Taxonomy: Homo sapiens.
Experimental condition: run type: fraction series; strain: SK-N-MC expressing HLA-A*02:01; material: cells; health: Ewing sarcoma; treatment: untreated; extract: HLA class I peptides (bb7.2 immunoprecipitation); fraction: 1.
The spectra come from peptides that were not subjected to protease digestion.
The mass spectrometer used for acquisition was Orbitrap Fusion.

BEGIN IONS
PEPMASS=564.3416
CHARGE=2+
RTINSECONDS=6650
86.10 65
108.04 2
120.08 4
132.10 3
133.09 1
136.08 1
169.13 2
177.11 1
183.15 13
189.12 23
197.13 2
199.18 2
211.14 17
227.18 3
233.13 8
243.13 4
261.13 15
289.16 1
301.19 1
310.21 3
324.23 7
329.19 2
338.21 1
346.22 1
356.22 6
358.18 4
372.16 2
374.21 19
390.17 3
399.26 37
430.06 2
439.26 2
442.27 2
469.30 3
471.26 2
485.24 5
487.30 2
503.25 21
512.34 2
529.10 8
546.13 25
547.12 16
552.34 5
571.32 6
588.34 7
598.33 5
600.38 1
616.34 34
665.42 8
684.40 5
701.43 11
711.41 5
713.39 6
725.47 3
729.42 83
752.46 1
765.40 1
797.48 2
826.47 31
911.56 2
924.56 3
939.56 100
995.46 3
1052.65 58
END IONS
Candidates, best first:
* M[Oxidation]LLELIPLLG (99%)
Mods: oxidation on M1 | Elemental formula: C53H94N10O14S | Cleavages seen: 8 of 9 | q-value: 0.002 | Protein: T cell receptor alpha variable 8-3 (TRAV8-3, A0A0A6YYJ7) | Position in protein: 1-10 | Protein's organism: Homo sapiens | Observed mass: 1126.669 Da
What each peak is:
189.12 y2
399.26 y4
512.34 y5
261.13 b2
374.21 b3
503.25 b4
616.34 b5
729.42 b6
826.47 b7
939.56 b8
1052.65 b9
197.13 b2-CH4SO
310.21 b3-CH4SO
439.26 b4-CH4SO
485.24 b4-H2O
552.34 b5-CH4SO
598.33 b5-H2O
665.42 b6-CH4SO
711.41 b6-H2O
233.13 a2
346.22 a3
588.34 a5
701.43 a6
911.56 a8
183.15 internal IP-CO
199.18 internal LL-CO
211.14 internal IP
227.18 internal LL
243.13 internal LE
324.23 internal LIP
338.21 internal LLE-H2O
356.22 internal LLE
469.30 internal LLEL
86.10 imm(L/I)